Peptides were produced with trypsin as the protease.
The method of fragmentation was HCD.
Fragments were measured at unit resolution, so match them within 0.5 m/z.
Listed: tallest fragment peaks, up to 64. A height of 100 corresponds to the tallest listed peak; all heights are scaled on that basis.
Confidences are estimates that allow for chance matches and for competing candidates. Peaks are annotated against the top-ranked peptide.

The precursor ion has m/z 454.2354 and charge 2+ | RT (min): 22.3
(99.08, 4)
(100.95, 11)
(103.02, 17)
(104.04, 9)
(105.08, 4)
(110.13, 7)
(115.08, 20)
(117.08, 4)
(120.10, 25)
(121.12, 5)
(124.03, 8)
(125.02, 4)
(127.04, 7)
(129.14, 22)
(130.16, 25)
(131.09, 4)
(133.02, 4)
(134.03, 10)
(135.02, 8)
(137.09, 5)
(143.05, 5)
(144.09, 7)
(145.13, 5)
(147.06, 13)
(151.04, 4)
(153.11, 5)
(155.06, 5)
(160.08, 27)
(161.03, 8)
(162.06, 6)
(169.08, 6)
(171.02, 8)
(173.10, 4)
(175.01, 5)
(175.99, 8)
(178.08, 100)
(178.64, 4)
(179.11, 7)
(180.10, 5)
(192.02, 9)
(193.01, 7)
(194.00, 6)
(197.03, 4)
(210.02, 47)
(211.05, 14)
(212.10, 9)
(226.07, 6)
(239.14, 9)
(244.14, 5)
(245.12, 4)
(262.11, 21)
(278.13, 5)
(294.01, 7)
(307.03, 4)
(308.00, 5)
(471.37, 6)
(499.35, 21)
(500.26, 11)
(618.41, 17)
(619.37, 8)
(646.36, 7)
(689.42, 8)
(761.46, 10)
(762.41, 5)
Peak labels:
- y(1) +K, 147.06
- y(2) +D, 262.11
- b(4), 499.35
- b(5) +F, 646.36
- b(6) +D, 761.46
- y(1)-18, 129.14
- y(1)-17, 130.16
- y(2)-18, 244.14
- b(2)-18, 239.14
- a(1), 100.95
- imm F, 120.10
Match: KQQNFDK
Probability correct: 0.85
Modifications: none | Calculated monoisotopic mass: 906.4559 Da | Error: +0.3 ppm | Intensity explained: 25%